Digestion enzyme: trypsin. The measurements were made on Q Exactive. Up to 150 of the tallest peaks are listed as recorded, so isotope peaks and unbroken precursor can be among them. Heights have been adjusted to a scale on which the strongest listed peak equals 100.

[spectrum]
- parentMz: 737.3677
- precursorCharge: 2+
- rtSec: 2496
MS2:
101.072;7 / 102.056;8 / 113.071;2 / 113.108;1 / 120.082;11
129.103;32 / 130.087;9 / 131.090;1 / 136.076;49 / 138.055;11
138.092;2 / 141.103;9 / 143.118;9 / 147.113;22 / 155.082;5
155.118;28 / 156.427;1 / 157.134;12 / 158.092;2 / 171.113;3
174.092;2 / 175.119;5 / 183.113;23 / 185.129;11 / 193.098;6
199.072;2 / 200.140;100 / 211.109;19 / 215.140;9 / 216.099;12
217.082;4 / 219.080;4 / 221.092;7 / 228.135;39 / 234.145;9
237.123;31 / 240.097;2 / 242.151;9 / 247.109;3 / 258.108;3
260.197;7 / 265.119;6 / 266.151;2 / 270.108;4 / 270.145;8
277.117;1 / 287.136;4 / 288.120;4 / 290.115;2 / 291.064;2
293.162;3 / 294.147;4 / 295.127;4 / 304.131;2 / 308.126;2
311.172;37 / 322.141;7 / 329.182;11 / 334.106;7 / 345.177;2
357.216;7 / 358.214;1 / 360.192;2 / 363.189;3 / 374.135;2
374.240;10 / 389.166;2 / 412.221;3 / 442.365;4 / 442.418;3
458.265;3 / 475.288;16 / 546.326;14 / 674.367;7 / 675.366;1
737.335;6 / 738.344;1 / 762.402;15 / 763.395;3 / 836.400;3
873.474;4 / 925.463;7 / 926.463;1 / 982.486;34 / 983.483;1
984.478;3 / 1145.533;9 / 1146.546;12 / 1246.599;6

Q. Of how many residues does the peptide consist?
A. It has 13 residues.

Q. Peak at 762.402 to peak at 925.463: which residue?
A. The distance between the peaks is 163.061, which fits the residue mass of tyrosine (Y), 163.063.

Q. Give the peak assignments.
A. 147.11 y1+ +K; 260.20 y2+ +I; 374.24 y3+ +N; 475.29 y4+ +T; 546.33 y5+ +A; 762.40 y7+ +SE; 925.46 y8+ +Y; 982.49 y9+ +G; 1246.60 y11+ +TY; 228.14 b2+ +NL; 329.18 b3+ +T; 129.10 y1-H2O+; 130.09 y1-NH3+; 357.22 y3-NH3+; 458.27 y4-NH3+; 211.11 b2-NH3+; 311.17 b3-H2O+; 200.14 a2+; 193.10 internal-YG-CO; 199.07 internal-SE-H2O; 215.14 internal-LT; 216.10 internal-TN; 217.08 internal-SE; 221.09 internal-YG; 237.12 internal-TY-CO; 247.11 internal-TY-H2O; 265.12 internal-TY; 270.11 internal-SEA-H2O; 287.14 internal-ATN; 288.12 internal-SEA; 290.12 internal-GYS-H2O; 304.13 internal-TYG-H2O; 308.13 internal-GYS; 322.14 internal-TYG; 389.17 internal-SEAT; 102.06 immonium E; 136.08 immonium Y; 131.09 y1-NH3+ isotope; 926.46 y8+ isotope; 983.48 y9+ isotope

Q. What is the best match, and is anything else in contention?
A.
  NLTYGYSEATNIK (0.99)

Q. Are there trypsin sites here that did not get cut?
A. Missed cleavages: none.

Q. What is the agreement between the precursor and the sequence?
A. Calculated m/z 737.3646 implies an error of +4.2 ppm.

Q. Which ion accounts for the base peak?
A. What appears at m/z 200.140 is a2+, namely the first 2 residues (NL), charge 1+, minus CO.

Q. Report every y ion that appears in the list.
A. y1, y2, y3, y4, y5, y7, y8, y9 and y11.